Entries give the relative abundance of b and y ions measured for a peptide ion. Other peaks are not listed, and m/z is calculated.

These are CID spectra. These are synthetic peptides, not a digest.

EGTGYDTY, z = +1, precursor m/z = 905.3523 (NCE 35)
* Mz = 283.129 | I = 0.056 | annotation = y2
* Mz = 508.204 | I = 0.278 | annotation = b5
* Mz = 561.219 | I = 0.111 | annotation = y4
* Mz = 618.241 | I = 0.111 | annotation = y5
* Mz = 623.231 | I = 0.444 | annotation = b6
* Mz = 719.288 | I = 0.389 | annotation = y6
* Mz = 724.278 | I = 1.000 | annotation = b7

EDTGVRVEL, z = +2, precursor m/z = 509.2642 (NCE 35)
* Mz = 245.077 | I = 0.060 | annotation = b2
* Mz = 261.145 | I = 0.090 | annotation = y2
* Mz = 329.661 | I = 0.010 | annotation = b6++
* Mz = 336.706 | I = 0.010 | annotation = y6++
* Mz = 346.124 | I = 0.030 | annotation = b3
* Mz = 360.213 | I = 0.120 | annotation = y3
* Mz = 379.196 | I = 0.030 | annotation = b7++
* Mz = 387.229 | I = 0.190 | annotation = y7++
* Mz = 403.146 | I = 0.030 | annotation = b4
* Mz = 443.717 | I = 0.730 | annotation = b8++
* Mz = 444.743 | I = 0.250 | annotation = y8++
* Mz = 502.214 | I = 0.080 | annotation = b5
* Mz = 516.314 | I = 1.000 | annotation = y4
* Mz = 615.382 | I = 0.080 | annotation = y5
* Mz = 658.315 | I = 0.060 | annotation = b6
* Mz = 672.404 | I = 0.190 | annotation = y6
* Mz = 757.384 | I = 0.090 | annotation = b7
* Mz = 773.452 | I = 0.160 | annotation = y7
* Mz = 886.427 | I = 0.220 | annotation = b8

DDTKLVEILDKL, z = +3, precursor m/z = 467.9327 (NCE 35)
* Mz = 230.606 | I = 0.010 | annotation = b4++
* Mz = 231.061 | I = 0.130 | annotation = b2
* Mz = 244.658 | I = 0.150 | annotation = y4++
* Mz = 260.197 | I = 0.050 | annotation = y2
* Mz = 301.200 | I = 0.460 | annotation = y5++
* Mz = 332.109 | I = 0.020 | annotation = b3
* Mz = 336.682 | I = 0.100 | annotation = b6++
* Mz = 365.721 | I = 0.090 | annotation = y6++
* Mz = 375.224 | I = 0.530 | annotation = y3
* Mz = 401.203 | I = 0.330 | annotation = b7++
* Mz = 415.255 | I = 0.040 | annotation = y7++
* Mz = 457.745 | I = 0.390 | annotation = b8++
* Mz = 460.204 | I = 0.030 | annotation = b4
* Mz = 488.308 | I = 1.000 | annotation = y4
* Mz = 514.287 | I = 0.150 | annotation = b9++
* Mz = 535.845 | I = 0.070 | annotation = y9++
* Mz = 571.801 | I = 0.020 | annotation = b10++
* Mz = 573.288 | I = 0.080 | annotation = b5
* Mz = 586.368 | I = 0.500 | annotation = y10++
* Mz = 601.392 | I = 0.430 | annotation = y5
* Mz = 635.848 | I = 0.330 | annotation = b11++
* Mz = 643.882 | I = 0.040 | annotation = y11++
* Mz = 672.356 | I = 0.210 | annotation = b6
* Mz = 730.435 | I = 0.130 | annotation = y6
* Mz = 801.399 | I = 0.560 | annotation = b7
* Mz = 914.483 | I = 0.170 | annotation = b8
* Mz = 1027.567 | I = 0.020 | annotation = b9
* Mz = 1142.594 | I = 0.020 | annotation = b10

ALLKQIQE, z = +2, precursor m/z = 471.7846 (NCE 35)
* Mz = 148.060 | I = 0.250 | annotation = y1
* Mz = 185.128 | I = 0.320 | annotation = b2
* Mz = 276.119 | I = 0.240 | annotation = y2
* Mz = 298.213 | I = 0.150 | annotation = b3
* Mz = 334.229 | I = 0.020 | annotation = b6++
* Mz = 379.724 | I = 0.160 | annotation = y6++
* Mz = 389.203 | I = 0.110 | annotation = y3
* Mz = 398.258 | I = 0.760 | annotation = b7++
* Mz = 426.307 | I = 0.260 | annotation = b4
* Mz = 436.266 | I = 0.080 | annotation = y7++
* Mz = 517.262 | I = 0.050 | annotation = y4
* Mz = 554.366 | I = 0.050 | annotation = b5
* Mz = 645.357 | I = 0.310 | annotation = y5
* Mz = 667.450 | I = 0.610 | annotation = b6
* Mz = 758.441 | I = 0.650 | annotation = y6
* Mz = 795.509 | I = 1.000 | annotation = b7

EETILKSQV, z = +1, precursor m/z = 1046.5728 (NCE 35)
* Mz = 360.140 | I = 0.030 | annotation = b3
* Mz = 461.272 | I = 0.410 | annotation = y4
* Mz = 473.224 | I = 0.150 | annotation = b4
* Mz = 574.356 | I = 0.530 | annotation = y5
* Mz = 586.308 | I = 0.480 | annotation = b5
* Mz = 687.440 | I = 0.120 | annotation = y6
* Mz = 714.403 | I = 0.200 | annotation = b6
* Mz = 788.488 | I = 0.300 | annotation = y7
* Mz = 801.435 | I = 0.760 | annotation = b7
* Mz = 917.530 | I = 0.120 | annotation = y8
* Mz = 929.494 | I = 1.000 | annotation = b8

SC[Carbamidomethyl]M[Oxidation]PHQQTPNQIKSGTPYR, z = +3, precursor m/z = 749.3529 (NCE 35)
* Mz = 248.070 | I = 0.093 | annotation = b2
* Mz = 395.105 | I = 0.047 | annotation = b3
* Mz = 404.719 | I = 0.070 | annotation = y7++
* Mz = 435.235 | I = 0.070 | annotation = y3
* Mz = 461.261 | I = 0.023 | annotation = y8++
* Mz = 492.158 | I = 0.023 | annotation = b4
* Mz = 536.283 | I = 0.116 | annotation = y4
* Mz = 582.312 | I = 0.047 | annotation = y10++
* Mz = 593.304 | I = 0.186 | annotation = y5
* Mz = 599.242 | I = 0.047 | annotation = b10++
* Mz = 629.217 | I = 0.093 | annotation = b5
* Mz = 630.838 | I = 0.442 | annotation = y11++
* Mz = 663.272 | I = 0.186 | annotation = b11++
* Mz = 680.336 | I = 0.582 | annotation = y6
* Mz = 681.362 | I = 0.349 | annotation = y12++
* Mz = 719.814 | I = 0.163 | annotation = b12++
* Mz = 757.276 | I = 0.070 | annotation = b6
* Mz = 808.431 | I = 0.419 | annotation = y7
* Mz = 809.421 | I = 0.302 | annotation = y14++
* Mz = 827.377 | I = 0.070 | annotation = b14++
* Mz = 855.888 | I = 0.023 | annotation = b15++
* Mz = 877.950 | I = 0.186 | annotation = y15++
* Mz = 885.334 | I = 0.116 | annotation = b7
* Mz = 921.515 | I = 0.116 | annotation = y8
* Mz = 926.477 | I = 1.000 | annotation = y16++
* Mz = 986.382 | I = 0.163 | annotation = b8
* Mz = 999.994 | I = 0.116 | annotation = y17++
* Mz = 1036.470 | I = 0.047 | annotation = b18++
* Mz = 1049.574 | I = 0.047 | annotation = y9
* Mz = 1197.478 | I = 0.023 | annotation = b10
* Mz = 1260.670 | I = 0.047 | annotation = y11
* Mz = 1438.620 | I = 0.047 | annotation = b12